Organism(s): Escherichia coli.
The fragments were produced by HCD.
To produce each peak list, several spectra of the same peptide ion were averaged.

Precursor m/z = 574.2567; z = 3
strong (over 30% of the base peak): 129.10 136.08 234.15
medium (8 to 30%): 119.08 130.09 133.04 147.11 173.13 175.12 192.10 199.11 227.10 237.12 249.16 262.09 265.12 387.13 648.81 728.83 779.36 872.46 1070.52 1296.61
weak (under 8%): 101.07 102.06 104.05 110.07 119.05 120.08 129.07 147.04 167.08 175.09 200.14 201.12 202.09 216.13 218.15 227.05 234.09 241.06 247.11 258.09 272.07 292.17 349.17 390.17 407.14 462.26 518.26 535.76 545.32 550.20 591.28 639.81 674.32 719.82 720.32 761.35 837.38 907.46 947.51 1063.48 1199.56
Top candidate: YTC(cam)PEYKEGMLDSK
Assignment confidence: 0.99
Next best: none found
PTMs: carbamidomethylation on C3
Theoretical neutral mass: 1719.7484 Da
Matched intensity: 71%
Peak identities:
ion	m/z
imm. E	102.06
imm. M	104.05
y1-H2O+	129.10
y1-NH3+	130.09
imm. C(cam)	133.04
imm. Y	136.08
y1+	147.11
y3++	175.09
int PE-CO	199.11
y2-H2O+	216.13
int PE	227.10
int TC(cam)-CO	234.09
y2+	234.15
a2+	237.12
b2-H2O+	247.11
int C(cam)P	258.09
int TC(cam)	262.09
b2+	265.12
int YK	292.17
y3+	349.17
int C(cam)PE	387.13
int PEY	390.17
b3-H2O+	407.14
y4+	462.26
int PEYK	518.26
y9++	535.76
int C(cam)PEY	550.20
y10-H2O++	591.28
y11-H2O++	639.81
y11++	648.81
y12-H2O++	719.82
y12-NH3++	720.32
y12++	728.83
y7-H2O+	761.35
y7+	779.36
y8+	907.46
y9+	1070.52
y10+	1199.56
y11+	1296.61